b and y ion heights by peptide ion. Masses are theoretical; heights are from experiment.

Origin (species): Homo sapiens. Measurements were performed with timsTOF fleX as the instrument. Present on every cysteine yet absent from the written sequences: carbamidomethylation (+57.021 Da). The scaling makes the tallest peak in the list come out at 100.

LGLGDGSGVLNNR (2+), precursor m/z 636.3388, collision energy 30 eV
284.197 79 b3
341.218 83 b4
403.205 90 y3
456.245 38 b5
513.267 51 b6
516.289 55 y4
657.320 38 b8
672.379 100 y6
759.411 60 y7
816.432 95 y8
869.473 37 b10
931.459 52 y9
983.516 29 b11
988.481 60 y10
1101.565 43 y11
1158.586 23 y12

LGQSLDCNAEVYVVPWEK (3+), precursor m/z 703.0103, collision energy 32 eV
280.147 22 y4 2+
299.171 27 b3
386.203 32 b4
460.747 37 y7 2+
462.235 9 y3
499.287 14 b5
510.282 33 y8 2+
559.287 100 y4
574.803 30 y9 2+
614.314 19 b6
658.356 70 y5
667.343 17 y11 2+
747.358 36 y12 2+
757.424 49 y6
774.345 30 b7
804.872 14 y13 2+
888.388 70 b8
904.930 24 y15 2+
920.488 75 y7
959.425 28 b9
1019.556 42 y8
1088.468 62 b10
1148.599 34 y9
1187.536 45 b11
1350.599 20 b12
1449.668 18 b13

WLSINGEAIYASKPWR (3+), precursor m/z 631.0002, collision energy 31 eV
300.171 22 b2
361.198 26 y2
454.243 36 y7 2+
458.251 12 y3
546.303 31 y9 2+
586.346 23 y4
610.825 31 y10 2+
673.378 26 y5
696.357 44 y12 2+
744.415 19 y6
752.899 39 y13 2+
796.415 100 y14 2+
852.957 61 y15 2+
871.431 35 b8
907.478 23 y7
984.515 16 b9
1020.562 28 y8
1091.600 22 y9
1277.664 27 y11

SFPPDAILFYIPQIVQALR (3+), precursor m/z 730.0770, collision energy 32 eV
359.240 24 y3
462.785 100 y8 2+
487.299 20 y4
519.327 24 y9 2+
586.367 43 y5
674.393 33 y11 2+
699.451 21 y6
728.361 8 b7
827.510 42 y7
841.445 18 b8
924.562 53 y8
977.562 15 y17 2+
988.514 22 b9
1037.647 14 y9
1151.577 18 b10
1264.661 18 b11
1347.778 12 y11
1489.773 20 b13

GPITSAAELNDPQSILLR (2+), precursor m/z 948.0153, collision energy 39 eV
598.320 51 b7
727.362 100 b8
840.446 35 b9
941.541 82 y8
954.489 96 b10
1055.584 47 y9
1069.516 54 b11

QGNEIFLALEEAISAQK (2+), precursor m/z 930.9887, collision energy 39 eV
429.173 45 b4
433.241 100 y4
542.257 49 b5
546.325 46 y5
617.362 30 y6
689.325 16 b6
746.404 67 y7
802.409 33 b7
873.446 50 b8
875.447 38 y8
986.531 40 b9
988.531 59 y9
1059.568 60 y10
1115.573 18 b10
1172.652 41 y11
1319.721 20 y12
1432.805 7 y13

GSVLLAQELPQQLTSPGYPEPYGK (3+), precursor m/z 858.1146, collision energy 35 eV
244.129 33 b3
357.213 12 b4
464.250 25 y4
470.297 48 b5
504.245 51 y9 2+
541.334 30 b6
547.761 60 y10 2+
598.285 27 y11 2+
669.393 47 b7
690.346 34 y6
718.856 32 y13 2+
798.436 62 b8
831.412 57 y15 2+
853.409 44 y7
887.954 53 y16 2+
910.430 23 y8
911.520 100 b9
1007.483 53 y9
1016.505 5 y18 2+
1052.023 40 y19 2+
1094.515 38 y10
1108.565 58 y20 2+
1136.631 29 b11
1165.107 28 y21 2+
1195.563 5 y11
1264.690 22 b12
1436.706 17 y13

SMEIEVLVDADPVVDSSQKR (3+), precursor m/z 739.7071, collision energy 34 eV
348.122 41 b3
461.206 36 b4
508.280 52 y9 2+
590.249 90 b5
601.312 33 y11 2+
658.826 32 y12 2+
689.317 16 b6
708.360 68 y13 2+
764.902 64 y14 2+
802.401 26 b7
814.436 100 y15 2+
819.432 43 y7
878.957 92 y16 2+
935.499 27 y17 2+
1000.021 30 y18 2+
1015.553 47 y9
1087.534 43 b10
1316.644 19 y12

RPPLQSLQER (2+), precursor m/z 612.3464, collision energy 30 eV
592.357 100 b5
679.389 50 b6
970.532 46 y8
1049.574 42 b9
1067.584 24 y9

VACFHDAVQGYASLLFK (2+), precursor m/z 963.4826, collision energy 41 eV
294.181 46 y2
331.143 54 b3
407.265 45 y3
520.349 100 y4
607.381 32 y5
615.271 96 b5
678.419 25 y6
730.298 38 b6
801.335 56 b7
898.503 55 y8
900.403 41 b8
1026.562 55 y9
1028.462 65 b9
1085.483 52 b10
1125.630 26 y10
1248.547 38 b11
1406.616 49 b13

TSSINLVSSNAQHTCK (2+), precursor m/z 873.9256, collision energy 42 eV
503.246 57 b5
545.250 72 y4
616.330 100 b6
673.309 46 y5
715.398 57 b7
858.389 51 y7
889.463 33 b9
1032.453 30 y9
1131.521 88 y10
1202.601 35 b12
1358.648 85 y12

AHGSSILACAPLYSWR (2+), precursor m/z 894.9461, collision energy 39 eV
353.157 44 b4
553.273 42 b6
666.357 32 b7
737.394 100 b8
821.430 28 y6
892.468 29 y7
897.425 55 b9
968.462 59 b10
1123.535 33 y9
1236.619 7 y10

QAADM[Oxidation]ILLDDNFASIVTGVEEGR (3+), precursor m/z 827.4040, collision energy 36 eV
490.226 59 y4
533.202 22 b5
589.294 34 y5
632.830 32 y12 2+
646.315 52 y6
747.363 100 y7
747.365 24 y14 2+
759.371 35 b7
846.432 51 y8
872.455 25 b8
959.516 10 y9
987.482 28 b9
1046.548 32 y10
1102.509 26 b10
1117.585 32 y11
1216.551 12 b11
1363.620 6 b12